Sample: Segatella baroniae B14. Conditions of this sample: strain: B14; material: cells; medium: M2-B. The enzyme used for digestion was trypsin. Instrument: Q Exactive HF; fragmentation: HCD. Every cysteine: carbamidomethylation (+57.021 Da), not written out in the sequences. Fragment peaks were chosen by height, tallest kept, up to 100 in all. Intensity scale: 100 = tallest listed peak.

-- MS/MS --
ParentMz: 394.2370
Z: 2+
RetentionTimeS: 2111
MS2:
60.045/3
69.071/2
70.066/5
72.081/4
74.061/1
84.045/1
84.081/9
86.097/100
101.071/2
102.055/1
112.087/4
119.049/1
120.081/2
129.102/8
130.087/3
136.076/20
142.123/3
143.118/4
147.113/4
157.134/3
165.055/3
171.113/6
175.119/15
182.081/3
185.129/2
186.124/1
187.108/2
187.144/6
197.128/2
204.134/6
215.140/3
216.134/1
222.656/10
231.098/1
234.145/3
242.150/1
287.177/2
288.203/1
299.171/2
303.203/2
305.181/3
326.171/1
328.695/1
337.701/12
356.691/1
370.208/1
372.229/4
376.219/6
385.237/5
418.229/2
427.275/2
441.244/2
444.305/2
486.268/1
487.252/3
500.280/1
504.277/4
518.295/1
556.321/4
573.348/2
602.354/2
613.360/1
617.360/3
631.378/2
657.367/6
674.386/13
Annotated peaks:
imm. S	60.045
imm. Q-NH3	84.045
imm. K-NH3	84.081
imm. L/I	86.097
imm. Q	101.071
y_1-H2O	129.102
y_1-NH3	130.087
a_2	143.118
y_1	147.113
b_2	171.113
y_2-H2O	216.134
y_2	234.145
internal LQ	242.150
internal GLQ	299.171
y_3	305.181
internal GLQA	370.208
y_4	376.219
y_5-H2O	486.268
y_5-NH3	487.252
y_5	504.277
y_6	617.360
y_7	674.386
Call: LGLQAASK (confidence 0.99)
Modified residues: none; Formula: C34H62N10O11; Intensity explained: 53%; Cleavages seen: 7 of 7; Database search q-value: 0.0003; Protein's organism: Segatella baroniae; Precursor neutral mass: 786.459 Da